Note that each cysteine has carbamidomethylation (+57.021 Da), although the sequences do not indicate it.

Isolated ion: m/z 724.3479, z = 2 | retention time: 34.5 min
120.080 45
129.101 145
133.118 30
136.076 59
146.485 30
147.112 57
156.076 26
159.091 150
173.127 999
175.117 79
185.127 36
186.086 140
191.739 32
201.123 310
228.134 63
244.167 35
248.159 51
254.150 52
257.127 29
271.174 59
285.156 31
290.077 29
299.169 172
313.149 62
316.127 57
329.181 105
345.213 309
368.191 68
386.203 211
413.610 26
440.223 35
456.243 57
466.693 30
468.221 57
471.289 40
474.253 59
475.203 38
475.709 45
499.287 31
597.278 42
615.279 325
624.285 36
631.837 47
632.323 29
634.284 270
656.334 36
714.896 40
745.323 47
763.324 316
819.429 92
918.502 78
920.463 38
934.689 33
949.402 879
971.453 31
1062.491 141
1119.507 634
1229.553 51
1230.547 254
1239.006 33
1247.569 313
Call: TVQGIWECEPTK
Reliability: firm
Modified residues: only the fixed ones; Elemental formula: C63H98N16O21S; Bonds covered: 10 of 11; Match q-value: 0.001; Protein: DUF7596 domain-containing protein (C01B10.11, Q3Y3Z9); Residues: 262-273; Observed mass: 1446.681 Da; Termini: one end was not made by the enzyme; Residues the ladder does not order: T1-V2
Peak labels:
* 129.10 = y1-H2O
* 147.11 = y1
* 159.09 = W immonium
* 173.13 = a2
* 186.09 = int QG
* 201.12 = b2
* 228.13 = int VQ
* 248.16 = y2
* 285.16 = int VQG
* 290.08 = int EC
* 299.17 = int QGI
* 316.13 = int WE
* 329.18 = b3
* 345.21 = y3
* 368.19 = b4-H2O
* 386.20 = b4
* 456.24 = y4-H2O
* 466.69 = y7-NH3^2
* 471.29 = a5
* 474.25 = y4
* 475.20 = y7^2
* 475.71 = y7^2+i
* 499.29 = b5
* 615.28 = y10-H2O^2
* 624.29 = y10^2
* 634.28 = y5
* 745.32 = y6-H2O
* 763.32 = y6
* 949.40 = y7
* 1062.49 = y8
* 1119.51 = y9
* 1229.55 = y10-H2O
* 1230.55 = y10-NH3
* 1247.57 = y10

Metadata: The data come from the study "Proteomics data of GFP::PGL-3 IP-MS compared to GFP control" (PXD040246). The material is from Caenorhabditis elegans. Sample conditions: material: embryos; treatment: heat stress (26 °C); extract: GFP-Trap immunoprecipitation. Digestion of the proteins employed trypsin. Peptides were fragmented with HCD and the spectra were recorded on Orbitrap Exploris 480.